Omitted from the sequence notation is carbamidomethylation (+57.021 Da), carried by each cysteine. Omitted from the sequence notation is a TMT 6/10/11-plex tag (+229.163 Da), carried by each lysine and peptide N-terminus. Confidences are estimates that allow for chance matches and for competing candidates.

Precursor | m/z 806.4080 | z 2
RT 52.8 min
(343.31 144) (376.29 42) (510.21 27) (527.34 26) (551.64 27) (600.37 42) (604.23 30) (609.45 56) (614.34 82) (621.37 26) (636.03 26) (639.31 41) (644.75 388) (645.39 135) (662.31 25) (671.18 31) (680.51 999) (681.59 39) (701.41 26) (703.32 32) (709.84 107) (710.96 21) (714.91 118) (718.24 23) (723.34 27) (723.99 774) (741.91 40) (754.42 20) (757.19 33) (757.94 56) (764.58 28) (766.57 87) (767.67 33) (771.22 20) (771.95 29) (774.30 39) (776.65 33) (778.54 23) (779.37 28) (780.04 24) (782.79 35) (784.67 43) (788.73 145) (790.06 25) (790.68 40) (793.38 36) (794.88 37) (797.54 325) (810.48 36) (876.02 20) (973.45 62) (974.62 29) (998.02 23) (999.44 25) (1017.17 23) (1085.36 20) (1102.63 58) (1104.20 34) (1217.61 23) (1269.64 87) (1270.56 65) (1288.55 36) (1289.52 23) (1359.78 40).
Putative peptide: LPSSPVYEDAASF
Match confidence: very high, 99%
Formula: C71[13C]4H111N14[15N]O24
Error: -1.0 ppm
Bond coverage: 8 of 12
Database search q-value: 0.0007
Protein match: Src substrate cortactin (CTTN, Q14247)
Precursor neutral mass: 1610.801 Da
Residues whose order the peaks leave open: P2-S3, P5-V6, S12-F13
Peak identities:
(343.31 144)[b1] (376.29 42)[n/a] (510.21 27)[y5] (527.34 26)[b3] (551.64 27)[n/a] (600.37 42)[n/a] (604.23 30)[n/a] (609.45 56)[n/a] (614.34 82)[b4] (621.37 26)[y6-H2O] (636.03 26)[n/a] (639.31 41)[y6] (644.75 388)[n/a] (645.39 135)[n/a] (662.31 25)[n/a] (671.18 31)[n/a] (680.51 999)[n/a] (681.59 39)[n/a] (701.41 26)[n/a] (703.32 32)[n/a] (709.84 107)[n/a] (710.96 21)[n/a] (714.91 118)[n/a] (718.24 23)[n/a] (723.34 27)[n/a] (723.99 774)[n/a] (741.91 40)[n/a] (754.42 20)[n/a] (757.19 33)[n/a] (757.94 56)[n/a] (764.58 28)[n/a] (766.57 87)[n/a] (767.67 33)[n/a] (771.22 20)[n/a] (771.95 29)[n/a] (774.30 39)[n/a] (776.65 33)[n/a] (778.54 23)[n/a] (779.37 28)[n/a] (780.04 24)[n/a] (782.79 35)[n/a] (784.67 43)[n/a] (788.73 145)[n/a] (790.06 25)[n/a] (790.68 40)[n/a] (793.38 36)[n/a] (794.88 37)[n/a] (797.54 325)[precursor-H2O++] (810.48 36)[b6] (876.02 20)[n/a] (973.45 62)[n/a] (974.62 29)[n/a] (998.02 23)[n/a] (999.44 25)[n/a] (1017.17 23)[n/a] (1085.36 20)[n/a] (1102.63 58)[b8] (1104.20 34)[n/a] (1217.61 23)[b9] (1269.64 87)[y12] (1270.56 65)[y12 M+1] (1288.55 36)[n/a] (1289.52 23)[n/a] (1359.78 40)[b11].

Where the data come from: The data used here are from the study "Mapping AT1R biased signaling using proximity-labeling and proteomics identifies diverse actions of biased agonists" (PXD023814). In terms of species, the sample is from Homo sapiens. Sample details: material: cells (streptavidin-enriched proximity-labeled proteins); genotype: doxycycline-inducible AT1R-APEX overexpression; extract: biotin-streptavidin enrichment; method: TMT multiplexed labeling, Orbitrap. The protein sample was treated with trypsin for digestion. Tandem mass spectra were obtained by CID. Fragment tolerance: 0.5 m/z.